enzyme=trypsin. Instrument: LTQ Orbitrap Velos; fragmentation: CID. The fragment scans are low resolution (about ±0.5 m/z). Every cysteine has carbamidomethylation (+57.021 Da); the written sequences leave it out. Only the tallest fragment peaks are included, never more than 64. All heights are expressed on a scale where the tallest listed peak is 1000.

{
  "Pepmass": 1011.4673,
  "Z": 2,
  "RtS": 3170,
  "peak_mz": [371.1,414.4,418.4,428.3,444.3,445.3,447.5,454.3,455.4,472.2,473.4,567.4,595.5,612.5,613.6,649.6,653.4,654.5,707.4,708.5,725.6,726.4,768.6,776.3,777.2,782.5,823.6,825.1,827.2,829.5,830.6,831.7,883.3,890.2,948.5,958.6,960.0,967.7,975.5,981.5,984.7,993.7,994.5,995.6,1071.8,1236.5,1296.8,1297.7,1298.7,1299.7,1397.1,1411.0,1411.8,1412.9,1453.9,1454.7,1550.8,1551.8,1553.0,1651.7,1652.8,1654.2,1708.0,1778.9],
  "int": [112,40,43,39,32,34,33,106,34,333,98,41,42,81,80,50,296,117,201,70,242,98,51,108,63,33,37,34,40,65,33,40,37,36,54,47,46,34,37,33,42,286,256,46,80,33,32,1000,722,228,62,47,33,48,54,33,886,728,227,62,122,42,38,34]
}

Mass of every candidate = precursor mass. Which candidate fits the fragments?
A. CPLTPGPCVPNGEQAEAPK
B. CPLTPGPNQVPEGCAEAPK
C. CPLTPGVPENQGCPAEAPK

The answer is C, CPLTPGVPENQGCPAEAPK.

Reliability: near certain
Peaks accounted for:
* 371.1 = b3
* 454.3 = b4-H2O
* 455.4 = b4-H2O isotope
* 472.2 = b4
* 473.4 = b4 isotope
* 595.5 = y6-NH3
* 612.5 = y6
* 649.6 = y12^2
* 707.4 = b7-H2O
* 708.5 = b7-H2O isotope
* 725.6 = b7
* 776.3 = y15^2
* 829.5 = y8
* 830.6 = y8 isotope
* 1071.8 = y10
* 1297.7 = y12
* 1298.7 = y12 isotope
* 1453.9 = y14
* 1550.8 = y15
* 1551.8 = y15 isotope
* 1651.7 = y16
* 1708.0 = b16
* 1778.9 = b17